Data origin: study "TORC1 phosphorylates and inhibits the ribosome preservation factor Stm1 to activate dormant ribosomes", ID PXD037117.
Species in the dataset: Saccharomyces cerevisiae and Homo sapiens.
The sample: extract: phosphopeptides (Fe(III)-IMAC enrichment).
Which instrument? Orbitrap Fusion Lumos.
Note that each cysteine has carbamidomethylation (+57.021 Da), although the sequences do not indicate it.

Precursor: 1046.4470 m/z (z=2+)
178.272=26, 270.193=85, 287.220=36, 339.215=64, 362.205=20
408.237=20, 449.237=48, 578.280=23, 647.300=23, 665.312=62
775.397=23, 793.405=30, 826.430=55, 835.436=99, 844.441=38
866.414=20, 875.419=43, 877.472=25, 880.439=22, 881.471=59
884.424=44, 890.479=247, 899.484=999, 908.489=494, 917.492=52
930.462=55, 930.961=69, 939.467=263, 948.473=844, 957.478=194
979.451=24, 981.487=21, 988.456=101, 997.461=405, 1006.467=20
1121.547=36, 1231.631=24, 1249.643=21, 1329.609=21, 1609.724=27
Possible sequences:
1. RLS[+79.9663]S[+79.9663]LRAS[+79.9663]TSKSESSQK | 90%
Mods: phosphorylation on S3, phosphorylation on S4 and phosphorylation on S8
Calculated monoisotopic mass: 2090.8800 Da
Bonds covered: 8 of 16
Interpreted peaks: y3 at 362.205, y4 at 449.237, y5 at 578.280, y6 at 665.312, y7 at 793.405, y8 at 880.439, y9 at 981.487, b2 at 270.193, y6-H2O at 647.300, y11-H3PO4 at 1121.547, b3-H3PO4 at 339.215, b6-H3PO4 at 775.397, b11-H3PO4 at 1329.609, precursor-H3PO4^2+ at 997.461